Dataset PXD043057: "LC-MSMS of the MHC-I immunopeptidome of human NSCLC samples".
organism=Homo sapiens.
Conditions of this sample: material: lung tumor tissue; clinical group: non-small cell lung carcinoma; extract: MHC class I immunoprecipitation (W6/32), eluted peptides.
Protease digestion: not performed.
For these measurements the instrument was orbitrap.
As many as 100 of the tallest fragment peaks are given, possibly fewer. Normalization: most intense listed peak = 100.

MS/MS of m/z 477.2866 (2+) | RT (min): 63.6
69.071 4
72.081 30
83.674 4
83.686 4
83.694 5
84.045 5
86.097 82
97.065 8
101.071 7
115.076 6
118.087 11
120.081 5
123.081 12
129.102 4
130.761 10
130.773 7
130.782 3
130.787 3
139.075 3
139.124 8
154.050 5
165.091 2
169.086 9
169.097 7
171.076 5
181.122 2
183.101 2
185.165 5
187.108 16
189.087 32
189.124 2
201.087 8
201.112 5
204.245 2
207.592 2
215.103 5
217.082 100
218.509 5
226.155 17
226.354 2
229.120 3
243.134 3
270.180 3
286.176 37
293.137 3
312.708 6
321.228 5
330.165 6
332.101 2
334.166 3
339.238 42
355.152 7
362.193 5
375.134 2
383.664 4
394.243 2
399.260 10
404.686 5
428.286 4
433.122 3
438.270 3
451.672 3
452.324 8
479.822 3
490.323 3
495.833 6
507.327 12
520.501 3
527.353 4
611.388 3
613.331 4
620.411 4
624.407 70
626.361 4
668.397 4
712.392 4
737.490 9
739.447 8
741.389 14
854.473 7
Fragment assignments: y1 (118.087); y2 (189.124); y3 (286.176); y4 (399.260); y5 (527.353); y6 (624.407); y6++ (312.708); y7 (737.490); b2 (217.082); b3 (330.165); b6 (668.397); a2 (189.087); int PA (169.097); int PK (226.155); int EI (243.134); int IPK (339.238); int IPKL (452.324); int PKLPA (507.327); imm. V (72.081); imm. E-H2O (84.045); imm. L/I (86.097)
Interpretation: SEIPKLPAV
Confidence in the match: 99%
Modifications: none
Molecular formula: C44H76N10O13
Calculated mass: 952.5593 Da
Precursor error: -0.7 ppm
Explained intensity: 63%
Backbone bonds with an ion: 7 of 8
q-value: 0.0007
Source protein: Napsin-A (NAPSA, O96009)
Residues: 318-326
Protein's organism: Homo sapiens
Neutral mass: 952.559 Da